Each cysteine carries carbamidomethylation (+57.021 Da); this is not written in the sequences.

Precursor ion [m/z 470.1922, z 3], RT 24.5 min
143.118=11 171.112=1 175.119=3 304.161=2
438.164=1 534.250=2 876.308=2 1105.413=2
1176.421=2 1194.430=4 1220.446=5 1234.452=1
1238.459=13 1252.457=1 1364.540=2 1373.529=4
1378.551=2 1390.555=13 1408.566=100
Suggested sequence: GISSQYSNTEER + a potassium ion in place of a proton (+37.956 Da) (site open) [very low, 35%]
Marked peaks:
a2 143.118
b2 171.112
y1 175.119
y2 304.161
b10 1105.413
y10-18 1220.446
b11 1234.452
y10 1238.459
prec 1408.566

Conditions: Organisms in this study: Pan troglodytes and Pongo pygmaeus. Digestion of the proteins employed trypsin. Acquisition instrument: Orbitrap Fusion.